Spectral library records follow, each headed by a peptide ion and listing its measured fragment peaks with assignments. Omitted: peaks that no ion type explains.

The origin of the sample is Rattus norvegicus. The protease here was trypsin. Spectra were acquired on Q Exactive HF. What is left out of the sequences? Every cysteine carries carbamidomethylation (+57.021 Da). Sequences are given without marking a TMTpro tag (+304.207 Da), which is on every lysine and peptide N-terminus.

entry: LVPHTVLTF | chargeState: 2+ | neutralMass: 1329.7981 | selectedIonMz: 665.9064
m/z,Rel. Int. %,label
110.071,29,H immonium
120.081,20,F immonium
169.133,3,internal VP-28
173.128,4,internal TV-28
187.144,3,internal LT-28
197.128,2,internal VP
201.123,6,internal TV
207.124,7,internal PH-28
215.139,5,internal LT
235.119,14,internal PH
267.134,6,y_2
305.214,8,tag ion
318.156,8,internal PHT-18
336.167,5,internal PHT
390.304,5,a_1
418.298,26,b_1
435.235,3,internal VPHT
489.372,3,a_2
517.367,100,b_2
548.318,3,internal PHTVL
614.420,12,b_3
723.484,26,a_4
751.478,67,b_4
796.433,3,y_7-18
814.445,2,y_7
824.532,13,a_5
834.516,96,b_5-18
852.526,73,b_5
923.600,7,a_6
933.584,27,b_6-18
951.595,11,b_6
1046.667,3,b_7-18
1064.679,6,b_7
1147.716,4,b_8-18
//
Assignment confidence: 99%